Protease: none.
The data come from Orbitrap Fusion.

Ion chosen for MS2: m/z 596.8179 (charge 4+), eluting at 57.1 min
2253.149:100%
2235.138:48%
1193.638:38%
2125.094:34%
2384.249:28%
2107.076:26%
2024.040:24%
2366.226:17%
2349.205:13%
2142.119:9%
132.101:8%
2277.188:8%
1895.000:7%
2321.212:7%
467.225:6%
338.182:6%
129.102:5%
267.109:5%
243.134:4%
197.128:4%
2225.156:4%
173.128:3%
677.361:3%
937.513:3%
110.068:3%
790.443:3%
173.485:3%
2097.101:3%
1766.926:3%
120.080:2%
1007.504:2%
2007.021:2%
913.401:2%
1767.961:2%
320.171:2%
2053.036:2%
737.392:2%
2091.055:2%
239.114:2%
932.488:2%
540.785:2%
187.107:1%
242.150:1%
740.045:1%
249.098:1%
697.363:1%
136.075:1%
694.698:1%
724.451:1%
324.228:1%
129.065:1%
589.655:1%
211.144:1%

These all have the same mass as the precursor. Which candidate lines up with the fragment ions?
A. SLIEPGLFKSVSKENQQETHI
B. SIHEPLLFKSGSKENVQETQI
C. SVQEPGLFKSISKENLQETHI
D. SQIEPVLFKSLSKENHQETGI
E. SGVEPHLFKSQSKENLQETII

Choice B (SIHEPLLFKSGSKENVQETQI).

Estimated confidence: 99%
Identified fragments: [(120.080, "imm. F"), (132.101, "y1"), (173.128, "a2"), (211.144, "internal PL"), (239.114, "internal HE-CO"), (242.150, "y2-H2O"), (243.134, "y2-NH3"), (249.098, "internal HE-H2O"), (267.109, "internal HE"), (320.171, "b3-H2O"), (324.228, "internal PLL"), (338.182, "b3"), (467.225, "b4"), (589.655, "b16+++"), (677.361, "b6"), (790.443, "b7"), (937.513, "b8"), (1766.926, "b16"), (1895.000, "b17"), (2007.021, "b18-NH3"), (2024.040, "b18"), (2097.101, "a19"), (2107.076, "b19-H2O"), (2125.094, "b19"), (2225.156, "a20"), (2235.138, "b20-H2O"), (2253.149, "b20"), (2384.249, "precursor")]